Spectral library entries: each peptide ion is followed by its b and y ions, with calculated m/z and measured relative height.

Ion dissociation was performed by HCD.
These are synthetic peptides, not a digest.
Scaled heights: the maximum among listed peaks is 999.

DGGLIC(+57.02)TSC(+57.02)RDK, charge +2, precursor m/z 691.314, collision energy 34
147.113 41 y1
173.056 62 b2
230.077 559 b3
262.140 21 y2
343.161 429 b4
418.241 19 y3
456.245 41 b5
463.695 150 y7 2+
520.237 147 y8 2+
576.779 47 y9 2+
578.271 51 y4
605.289 46 y10 2+
616.276 10 b6
633.800 98 y11 2+
665.304 165 y5
766.351 318 y6
926.382 999 y7
1039.466 442 y8
1120.487 18 b10
1152.550 30 y9
1209.571 13 y10
1235.514 32 b11

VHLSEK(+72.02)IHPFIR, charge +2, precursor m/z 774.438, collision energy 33
175.119 414 y1
237.135 999 b2
288.203 159 y2
350.219 532 b3
435.271 55 y3
532.324 431 y4
656.375 57 y10 2+
669.383 293 y5
724.904 188 y11 2+
766.409 106 b6
782.467 159 y6
879.493 80 b7
982.583 187 y7
1111.626 174 y8
1198.658 759 y9
1311.742 697 y10

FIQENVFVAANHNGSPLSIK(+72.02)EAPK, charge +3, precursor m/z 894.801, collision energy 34
147.113 402 y1
244.166 999 y2
261.160 231 b2
315.203 266 y3
389.218 232 b3
444.245 153 y4
571.327 181 y10 2+
632.304 62 b5
644.361 207 y5
725.388 85 y13 2+
731.372 72 b6
757.445 73 y6
844.477 152 y7
853.447 225 y16 2+
863.421 335 b16 2+
902.981 114 y17 2+
977.509 150 b8
1026.050 137 y19 2+
1054.614 333 y9
1147.592 137 y21 2+
1198.668 178 y11
1312.711 170 y12
1449.770 139 y13
1563.812 175 y14
1705.887 84 y16

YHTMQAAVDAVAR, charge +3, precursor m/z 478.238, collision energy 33
173.116 6 y3 2+
175.119 220 y1
246.156 113 y2
267.112 11 b4 2+
301.130 171 b2
315.682 6 y6 2+
331.142 73 b5 2+
345.224 160 y3
366.660 42 b6 2+
402.177 152 b3
402.179 152 b7 2+
416.262 537 y4
531.289 999 y5
533.218 79 b4
630.357 519 y6
661.276 181 b5
701.394 137 y7
732.313 330 b6
772.431 67 y8
803.350 181 b7
1017.446 10 b9

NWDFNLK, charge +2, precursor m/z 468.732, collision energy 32
147.113 262 y1
260.197 212 y2
261.158 4 y4 2+
301.130 86 b2
318.671 4 y5 2+
374.240 143 y3
411.711 8 y6 2+
416.156 23 b3
521.308 416 y4
563.225 20 b4
636.335 999 y5
822.414 118 y6

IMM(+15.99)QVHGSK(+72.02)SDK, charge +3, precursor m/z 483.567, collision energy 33
147.113 216 y1
245.132 131 b2
262.140 92 y2
349.172 98 y3
415.704 195 y7 2+
602.785 330 y10 2+
636.320 593 y5
668.305 458 y11 2+
693.341 623 y6
830.400 999 y7
929.469 152 y8

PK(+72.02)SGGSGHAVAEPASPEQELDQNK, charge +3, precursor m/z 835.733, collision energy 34
147.113 214 y1
261.156 98 y2
298.176 211 b2
389.214 99 y3
390.685 999 b8 2+
426.204 963 b9 2+
475.738 343 b10 2+
504.241 92 y4
511.257 207 b11 2+
575.778 246 b12 2+
617.325 82 y5
643.305 142 b7
746.368 93 y6
780.363 65 b8
851.401 112 b9
950.469 73 b10
1003.469 63 y8
1021.506 72 b11
1100.522 405 y9
1104.512 68 y22 2+
1150.549 179 b12
1187.554 154 y10
1258.591 75 y11
1355.644 493 y12
1555.724 111 y14

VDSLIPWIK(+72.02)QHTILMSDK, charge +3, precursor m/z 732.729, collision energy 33
147.113 244 y1
215.103 274 b2
262.140 70 y2
297.152 45 y5 2+
302.135 334 b3
349.172 188 y3
415.219 214 b4
480.212 135 y4
528.303 40 b5
593.296 154 y5
636.834 70 y10 2+
693.376 115 y11 2+
706.380 61 y6
786.416 187 y12 2+
807.428 80 y7
834.943 999 y13 2+
891.485 143 y14 2+
944.487 138 y8
1072.546 150 y9
1272.662 258 y10
1385.746 142 y11

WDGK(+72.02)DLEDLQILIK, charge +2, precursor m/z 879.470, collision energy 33
147.113 999 y1
260.197 614 y2
302.114 321 b2
359.135 302 b3
373.281 533 y3
486.365 528 y4
559.251 141 b4
614.424 283 y5
727.508 285 y6
842.535 445 y7
971.577 476 y8
1031.432 229 b8
1084.661 464 y9
1199.688 918 y10
1399.804 120 y11
1456.826 325 y12
1571.853 353 y13

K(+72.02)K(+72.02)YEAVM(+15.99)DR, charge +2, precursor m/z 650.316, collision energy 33
175.119 268 y1
290.146 25 y2
401.239 398 b2
437.181 74 y3
536.250 104 y4
564.303 132 b3
607.287 198 y5
693.345 43 b4
736.329 245 y6
899.393 999 y7
1099.509 176 y8

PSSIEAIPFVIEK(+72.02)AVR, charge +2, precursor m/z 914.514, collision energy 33
175.119 39 y1
185.092 39 b2
272.124 86 b3
274.187 6 y2
345.224 9 y3
385.208 45 b4
514.251 75 b5
545.341 43 y4
565.832 5 y9 2+
585.288 197 b6
674.383 14 y5
698.372 28 b7
787.467 27 y6
886.536 22 y7
1033.604 23 y8
1130.657 999 y9
1243.741 108 y10
1314.778 102 y11
1443.821 104 y12
1556.905 19 y13
1643.937 18 y14
1730.969 9 y15

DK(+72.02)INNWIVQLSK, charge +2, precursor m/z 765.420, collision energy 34
147.113 202 y1
234.145 318 y2
316.150 999 b2
347.229 195 y3
429.234 149 b3
475.287 343 y4
543.277 35 b4
574.356 408 y5
657.320 34 b5
687.440 312 y6
843.400 77 b6
873.519 147 y7
987.562 123 y8
1101.605 378 y9
1214.689 197 y10

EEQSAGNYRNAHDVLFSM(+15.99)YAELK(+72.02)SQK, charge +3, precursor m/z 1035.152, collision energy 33
147.113 596 y1
181.605 999 y3 2+
259.092 517 b2
387.151 311 b3
1035.449 754 b9
1419.682 756 y11

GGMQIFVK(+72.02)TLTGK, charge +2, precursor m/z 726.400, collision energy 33
115.050 214 b2
147.113 863 y1
204.134 239 y2
246.091 237 b3
305.182 330 y3
418.266 303 y4
519.314 402 y5
634.302 559 b6
719.430 513 y6
733.370 567 b7
818.498 475 y7
965.567 999 y8
1078.651 443 y9